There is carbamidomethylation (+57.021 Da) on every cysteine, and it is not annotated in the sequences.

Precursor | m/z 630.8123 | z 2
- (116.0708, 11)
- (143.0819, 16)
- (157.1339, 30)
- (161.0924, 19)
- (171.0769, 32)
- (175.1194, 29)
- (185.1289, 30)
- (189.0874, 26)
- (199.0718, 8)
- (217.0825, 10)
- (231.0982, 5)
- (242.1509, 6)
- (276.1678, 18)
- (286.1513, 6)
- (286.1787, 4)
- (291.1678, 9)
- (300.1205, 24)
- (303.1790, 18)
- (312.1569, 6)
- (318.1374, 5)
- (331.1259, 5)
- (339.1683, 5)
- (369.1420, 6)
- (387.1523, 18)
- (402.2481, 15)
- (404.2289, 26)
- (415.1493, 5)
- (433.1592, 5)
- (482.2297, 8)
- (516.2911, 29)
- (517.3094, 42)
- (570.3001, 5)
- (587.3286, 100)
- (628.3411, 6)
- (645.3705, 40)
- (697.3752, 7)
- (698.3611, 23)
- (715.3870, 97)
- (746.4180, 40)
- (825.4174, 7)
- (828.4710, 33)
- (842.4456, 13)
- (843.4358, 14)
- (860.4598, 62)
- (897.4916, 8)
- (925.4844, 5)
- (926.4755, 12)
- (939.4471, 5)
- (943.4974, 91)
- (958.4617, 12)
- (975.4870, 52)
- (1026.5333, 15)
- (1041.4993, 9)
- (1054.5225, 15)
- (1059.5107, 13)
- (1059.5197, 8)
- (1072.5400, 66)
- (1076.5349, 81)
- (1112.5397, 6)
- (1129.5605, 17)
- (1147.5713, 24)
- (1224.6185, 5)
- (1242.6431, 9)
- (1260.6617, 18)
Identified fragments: 175.1194 y(1), 303.1790 y(2), 402.2481 y(3), 516.2911 y(4), 587.3286 y(5), 715.3870 y(6), 828.4710 y(7), 943.4974 y(8), 1072.5400 y(9), 189.0874 b(2), 433.1592 b(4), 286.1513 y(2)-17, 570.3001 y(5)-17, 698.3611 y(6)-17, 925.4844 y(8)-18, 926.4755 y(8)-17, 1054.5225 y(9)-18, 171.0769 b(2)-18, 300.1205 b(3)-18, 415.1493 b(4)-18, 161.0924 a(2), 231.0982 internal-TE, 242.1509 internal-LQ
ID: STES[Formyl]LQANVQR
Assignment confidence: 0.90
Mods: formylation on S4
Calculated monoisotopic mass: 1259.6106 Da
Share of listed intensity explained: 48%
Bonds covered: 9 of 10
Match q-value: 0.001
From protein: Large ribosomal subunit protein eL13 (Rpl13, P47963)
Position in protein: 106-116

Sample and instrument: Taxonomy: Mus musculus. Experimental condition: strain: EGFP-SSC cell line; material: spermatogonial stem cell lysate; treatment: H3K9me2 peptide bait; time: 48 h differentiation co-culture; extract: biotin-streptavidin peptide pull-down, on-bead digest. Enzymatic digestion was performed using trypsin. Acquisition was done on Orbitrap Fusion Lumos. Fragments with a clear isotope pattern were recalculated as singly charged ions.